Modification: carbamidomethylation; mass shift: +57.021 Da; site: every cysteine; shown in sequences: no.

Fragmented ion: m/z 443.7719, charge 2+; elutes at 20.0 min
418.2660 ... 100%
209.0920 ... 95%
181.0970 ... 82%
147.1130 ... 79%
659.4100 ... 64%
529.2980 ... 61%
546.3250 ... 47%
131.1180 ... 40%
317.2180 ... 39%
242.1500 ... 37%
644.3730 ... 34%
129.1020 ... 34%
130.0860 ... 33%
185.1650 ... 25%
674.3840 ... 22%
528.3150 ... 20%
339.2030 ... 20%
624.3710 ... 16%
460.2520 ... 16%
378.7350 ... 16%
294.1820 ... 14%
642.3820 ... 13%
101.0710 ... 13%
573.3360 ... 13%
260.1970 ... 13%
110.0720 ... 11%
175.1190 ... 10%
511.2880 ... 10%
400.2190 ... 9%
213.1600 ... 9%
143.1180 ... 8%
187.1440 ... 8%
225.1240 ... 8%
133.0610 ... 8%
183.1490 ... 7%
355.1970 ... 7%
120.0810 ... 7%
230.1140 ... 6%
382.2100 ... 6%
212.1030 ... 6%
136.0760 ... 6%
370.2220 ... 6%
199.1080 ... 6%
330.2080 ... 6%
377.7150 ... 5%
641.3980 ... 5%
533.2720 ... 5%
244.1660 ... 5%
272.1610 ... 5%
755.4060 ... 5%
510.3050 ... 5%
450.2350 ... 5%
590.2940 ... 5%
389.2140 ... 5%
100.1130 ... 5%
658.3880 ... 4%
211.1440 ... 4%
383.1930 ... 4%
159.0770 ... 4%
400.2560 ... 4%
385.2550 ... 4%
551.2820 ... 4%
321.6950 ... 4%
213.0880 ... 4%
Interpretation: VLTIANQK (0.99)
Calculated mass: 885.5284 Da
Intensity explained: 21%
Backbone bonds with an ion: 5 of 7
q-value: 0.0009
From protein: Probable chromosome partitioning protein ParA (parA, Q1LVD4)
Position in protein: 86-93
Residues whose order the peaks leave open: V1-L2, N6-Q7
Peak annotations:
immonium Q 101.0710
y1-H2O 129.1020
y1-NH3 130.0860
y1 147.1130
a2 185.1650
b2 213.1600
y3 389.2140
y4 460.2520
y5 573.3360
y6 674.3840

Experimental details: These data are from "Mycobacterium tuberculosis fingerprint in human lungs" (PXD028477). Species listed for the study: Homo sapiens and Mycobacterium tuberculosis H37Rv. Conditions of this sample: material: exhaled breath condensate; extract: total protein, trypsin digest. Proteolysis was carried out with trypsin. The measurements were made on Q Exactive HF-X.